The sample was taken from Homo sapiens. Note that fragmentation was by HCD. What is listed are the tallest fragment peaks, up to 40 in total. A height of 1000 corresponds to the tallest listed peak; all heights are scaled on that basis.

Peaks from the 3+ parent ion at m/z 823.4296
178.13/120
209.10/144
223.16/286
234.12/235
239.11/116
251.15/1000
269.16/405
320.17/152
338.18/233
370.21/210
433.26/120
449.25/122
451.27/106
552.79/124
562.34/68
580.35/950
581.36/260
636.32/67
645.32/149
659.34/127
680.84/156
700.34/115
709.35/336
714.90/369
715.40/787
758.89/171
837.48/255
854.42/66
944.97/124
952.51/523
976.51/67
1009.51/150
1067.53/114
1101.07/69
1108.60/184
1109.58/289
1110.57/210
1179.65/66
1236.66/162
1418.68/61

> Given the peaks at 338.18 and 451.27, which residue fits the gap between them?
A gap of 113.09 fits leucine or isoleucine (L/I), residue mass 113.08.

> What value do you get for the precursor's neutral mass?
From (m/z − 1.00728) × 3 we get 2467.267 Da.

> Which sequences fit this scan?
LHSLPQHYQGAGAGVN[Deamidated]GTVPLTHI (firm, 99%)

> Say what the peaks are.
- 251.15: b2
- 580.35: y5
- 952.51: y9
- 269.16: y2
- 709.35: b14^2+
- 1109.58: y22^2+
- 223.16: a2
- 837.48: y8
- 338.18: b3
- 370.21: y3
- 1108.60: y11
- 758.89: b15^2+
- 1236.66: y13
- 680.84: b13^2+
- 320.17: b3-18
- 1009.51: y20^2+
- 645.32: b12^2+
- 552.79: b9^2+
- 944.97: b19^2+
- 449.25: internal PLTH
- 433.26: b4-18
- 239.11: internal TH
- 700.34: b14-18^2+
- 451.27: b4
- 1101.07: y22-17^2+
- 562.34: y5-18
- 976.51: b8
- 636.32: b12-18^2+
- 1179.65: y12

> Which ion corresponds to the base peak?
The signal at m/z 251.15 corresponds to b2, namely the first 2 residues (LH), charge 1+.

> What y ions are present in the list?
y2, y3, y5, y8, y9, y11, y12, y13, y20 and y22.

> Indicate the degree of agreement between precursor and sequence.
With a calculated m/z of 823.4275, the error comes to +2.5 ppm.